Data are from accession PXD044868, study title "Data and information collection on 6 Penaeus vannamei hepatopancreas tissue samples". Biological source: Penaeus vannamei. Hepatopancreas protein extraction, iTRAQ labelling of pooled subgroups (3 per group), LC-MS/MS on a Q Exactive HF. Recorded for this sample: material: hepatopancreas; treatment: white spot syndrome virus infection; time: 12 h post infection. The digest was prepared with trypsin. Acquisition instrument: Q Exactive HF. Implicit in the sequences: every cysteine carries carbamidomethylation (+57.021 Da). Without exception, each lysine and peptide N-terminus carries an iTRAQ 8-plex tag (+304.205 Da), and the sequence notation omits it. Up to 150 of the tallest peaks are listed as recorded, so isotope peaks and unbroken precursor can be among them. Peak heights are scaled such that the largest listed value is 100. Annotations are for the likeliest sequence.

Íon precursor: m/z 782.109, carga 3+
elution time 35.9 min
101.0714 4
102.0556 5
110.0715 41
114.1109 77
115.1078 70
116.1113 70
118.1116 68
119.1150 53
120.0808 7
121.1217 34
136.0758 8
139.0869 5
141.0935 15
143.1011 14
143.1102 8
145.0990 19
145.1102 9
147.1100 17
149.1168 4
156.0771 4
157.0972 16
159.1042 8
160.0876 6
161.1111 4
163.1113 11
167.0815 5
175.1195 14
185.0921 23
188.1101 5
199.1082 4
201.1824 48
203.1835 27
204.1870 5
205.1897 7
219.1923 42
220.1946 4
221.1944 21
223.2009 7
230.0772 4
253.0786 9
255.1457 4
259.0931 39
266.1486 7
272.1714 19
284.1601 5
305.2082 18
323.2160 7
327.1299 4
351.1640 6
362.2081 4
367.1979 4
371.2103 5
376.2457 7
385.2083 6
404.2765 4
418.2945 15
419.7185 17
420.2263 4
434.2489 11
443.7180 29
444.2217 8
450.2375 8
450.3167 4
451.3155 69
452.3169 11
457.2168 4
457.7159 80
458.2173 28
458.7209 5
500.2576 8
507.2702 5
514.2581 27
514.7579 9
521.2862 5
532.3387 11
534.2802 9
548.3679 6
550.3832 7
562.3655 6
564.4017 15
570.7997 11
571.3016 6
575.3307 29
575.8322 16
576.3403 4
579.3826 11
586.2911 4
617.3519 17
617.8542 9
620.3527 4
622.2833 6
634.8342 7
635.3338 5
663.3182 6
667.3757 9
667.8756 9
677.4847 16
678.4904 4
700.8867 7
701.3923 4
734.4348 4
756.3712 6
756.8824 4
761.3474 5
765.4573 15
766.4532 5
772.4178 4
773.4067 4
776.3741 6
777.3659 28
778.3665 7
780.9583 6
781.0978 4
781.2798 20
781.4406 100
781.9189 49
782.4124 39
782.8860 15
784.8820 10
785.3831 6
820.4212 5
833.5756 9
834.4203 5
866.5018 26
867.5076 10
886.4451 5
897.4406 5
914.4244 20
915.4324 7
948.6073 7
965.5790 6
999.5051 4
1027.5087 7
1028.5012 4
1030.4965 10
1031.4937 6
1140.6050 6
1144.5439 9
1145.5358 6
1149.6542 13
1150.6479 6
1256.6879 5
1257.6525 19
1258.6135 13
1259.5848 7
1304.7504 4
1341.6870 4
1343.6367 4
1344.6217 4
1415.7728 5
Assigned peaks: 451.32 = y1 +K, 564.40 = y2 +I, 677.48 = y3 +L, 833.58 = y5 +GV, 948.61 = y6 +D, 534.28 = b2 +ND, 663.32 = b3 +E, 777.37 = b4 +N, 914.42 = b5 +H, 457.72 = b5++, 1027.51 = b6 +I, 514.26 = b6++, 570.80 = b7++ +I, 634.83 = b8++ +Q, 756.37 = b10++ +QD, 784.88 = b11++ +G, 834.42 = b12++ +V, 776.37 = b11-NH3++, 385.21 = internal DGVL, 101.07 = imm Q, 102.06 = imm E, 110.07 = imm H, 114.11 = tag reporter, 115.11 = tag reporter, 116.11 = tag reporter, 118.11 = tag reporter, 119.12 = tag reporter, 121.12 = tag reporter, 452.32 = y1 iso1, 458.22 = b5++ iso1, 458.72 = b5++ iso2, 514.76 = b6++ iso1, 571.30 = b7++ iso1, 635.33 = b8++ iso1, 678.49 = y3 iso1, 778.37 = b4 iso1, 785.38 = b11++ iso1, 915.43 = b5 iso1
Possible identities: {"NDENHIIQQDGVLIK": "confident"}
PTMs: only the fixed ones
Molecular formula: C88[13C]14H170N28[15N]2O32
Theoretical neutral mass: 2343.3008 Da
Bond coverage: 13 of 14
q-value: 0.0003
Protein: Fasciclin-2 (C7M84_001105, A0A3R7QIP8)
Position in protein: 163-177
Observed mass: 2343.305 Da